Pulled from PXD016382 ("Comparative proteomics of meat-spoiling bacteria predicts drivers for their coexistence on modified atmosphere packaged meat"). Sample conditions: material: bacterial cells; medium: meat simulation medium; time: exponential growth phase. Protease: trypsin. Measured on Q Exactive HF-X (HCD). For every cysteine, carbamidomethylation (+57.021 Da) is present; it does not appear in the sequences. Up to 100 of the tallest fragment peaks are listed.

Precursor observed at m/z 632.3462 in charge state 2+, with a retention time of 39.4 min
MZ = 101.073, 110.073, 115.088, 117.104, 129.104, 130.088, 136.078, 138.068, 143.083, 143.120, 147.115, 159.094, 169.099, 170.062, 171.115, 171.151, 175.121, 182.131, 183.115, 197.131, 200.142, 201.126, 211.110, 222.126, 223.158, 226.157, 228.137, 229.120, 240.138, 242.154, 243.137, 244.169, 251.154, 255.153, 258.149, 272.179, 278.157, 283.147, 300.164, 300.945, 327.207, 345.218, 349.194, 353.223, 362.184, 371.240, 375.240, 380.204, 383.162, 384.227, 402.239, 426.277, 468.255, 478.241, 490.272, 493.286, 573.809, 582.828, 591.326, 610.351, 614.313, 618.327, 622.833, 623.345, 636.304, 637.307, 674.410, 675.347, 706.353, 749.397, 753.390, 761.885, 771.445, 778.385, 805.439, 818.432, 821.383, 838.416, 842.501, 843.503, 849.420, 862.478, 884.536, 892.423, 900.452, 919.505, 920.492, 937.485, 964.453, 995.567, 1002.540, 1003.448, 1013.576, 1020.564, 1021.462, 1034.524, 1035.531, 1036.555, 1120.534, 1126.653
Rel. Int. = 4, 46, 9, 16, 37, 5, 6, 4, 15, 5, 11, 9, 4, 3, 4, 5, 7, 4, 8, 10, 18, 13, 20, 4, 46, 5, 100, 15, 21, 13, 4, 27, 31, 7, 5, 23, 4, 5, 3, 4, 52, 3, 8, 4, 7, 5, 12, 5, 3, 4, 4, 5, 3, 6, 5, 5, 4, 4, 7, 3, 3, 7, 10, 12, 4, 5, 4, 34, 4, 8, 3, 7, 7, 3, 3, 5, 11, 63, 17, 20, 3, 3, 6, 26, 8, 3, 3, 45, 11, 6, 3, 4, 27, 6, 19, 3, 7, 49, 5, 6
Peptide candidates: {"VQVVYGGADISR": 0.99}
Calculated mass: 1262.6619 Da
Precursor mass error: +12.6 ppm
Intensity explained: 38%
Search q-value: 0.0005
Observed mass: 1262.678 Da
Peak identities:
228.14 → b(2)
838.42 → y(8)
327.21 → b(3)
1036.56 → y(10)
937.49 → y(9)
675.35 → y(7)
211.11 → b(2)-NH3
200.14 → a(2)
375.24 → y(3)
623.35 → parent-H2O(2+)
821.38 → y(8)-NH3
618.33 → y(6)
175.12 → y(1)
136.08 → immonium Y
426.28 → b(4)
490.27 → y(4)
573.81 → y(11)-H2O(2+)
101.07 → immonium Q
1002.54 → b(10)
Likely interfering peptide: HIELAANIGTPK, 2+, precursor 632.36. Ions: y(1) 147.12, y(2) 244.17, b(2) 251.15, y(3) 345.22, y(4) 402.24, b(4) 493.29, y(8) 771.45, y(9) 884.54, b(9) 919.51, y(10) 1013.58, b(10) 1020.56